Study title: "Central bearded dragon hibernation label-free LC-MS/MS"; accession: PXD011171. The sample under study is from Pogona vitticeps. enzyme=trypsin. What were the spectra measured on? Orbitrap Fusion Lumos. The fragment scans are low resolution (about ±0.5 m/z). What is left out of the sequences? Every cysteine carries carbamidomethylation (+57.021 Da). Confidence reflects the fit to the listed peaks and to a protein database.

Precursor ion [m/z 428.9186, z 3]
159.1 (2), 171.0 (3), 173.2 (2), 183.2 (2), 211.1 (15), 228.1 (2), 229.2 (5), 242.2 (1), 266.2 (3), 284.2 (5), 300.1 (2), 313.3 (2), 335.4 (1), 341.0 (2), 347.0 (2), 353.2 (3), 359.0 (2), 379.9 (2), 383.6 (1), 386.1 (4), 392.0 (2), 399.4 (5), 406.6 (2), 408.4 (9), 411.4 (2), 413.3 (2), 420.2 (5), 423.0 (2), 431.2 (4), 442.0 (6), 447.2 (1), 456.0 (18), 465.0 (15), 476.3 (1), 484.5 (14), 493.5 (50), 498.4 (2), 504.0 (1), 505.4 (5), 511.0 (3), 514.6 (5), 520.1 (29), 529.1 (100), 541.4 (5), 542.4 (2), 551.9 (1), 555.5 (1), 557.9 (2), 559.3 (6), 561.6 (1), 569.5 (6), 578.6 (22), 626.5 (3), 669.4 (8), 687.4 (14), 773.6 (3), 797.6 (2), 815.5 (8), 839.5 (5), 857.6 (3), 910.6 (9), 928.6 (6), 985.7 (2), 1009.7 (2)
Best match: [Acetyl]-SVAGLKKQFHK
Reliability: 0.99
Not ruled out: nothing close
Molecular formula: C59H97N17O15 | Calculated mass: 1283.7350 Da | Matched intensity: 68% | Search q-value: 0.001 | Neutral mass: 1283.734 Da
Peak assignments:
159.1 2 ?
171.0 3 ?
173.2 2 ?
183.2 2 ?
211.1 15 b2-H2O+
228.1 2 ?
229.2 5 b2+
242.2 1 ?
266.2 3 y2-H2O+
284.2 5 y2+
300.1 2 b3+
313.3 2 ?
335.4 1 ?
341.0 2 ?
347.0 2 ?
353.2 3 ?
359.0 2 ?
379.9 2 ?
383.6 1 ?
386.1 4 ?
392.0 2 ?
399.4 5 ?
406.6 2 ?
408.4 9 y6++
411.4 2 ?
413.3 2 ?
420.2 5 ?
423.0 2 precursor-H2O+++
431.2 4 y3+
442.0 6 ?
447.2 1 ?
456.0 18 y7-H2O++
465.0 15 y7++
476.3 1 ?
484.5 14 y8-H2O++
493.5 50 y8++
498.4 2 ?
504.0 1 ?
505.4 5 ?
511.0 3 ?
514.6 5 ?
520.1 29 ?
529.1 100 y9++
541.4 5 y4-H2O+
542.4 2 y4-H2O+ 13C
551.9 1 ?
555.5 1 ?
557.9 2 ?
559.3 6 y4+
561.6 1 ?
569.5 6 ?
578.6 22 y10++
626.5 3 ?
669.4 8 ?
687.4 14 y5+
773.6 3 ?
797.6 2 ?
815.5 8 y6+
839.5 5 ?
857.6 3 ?
910.6 9 ?
928.6 6 y7+
985.7 2 y8+
1009.7 2 ?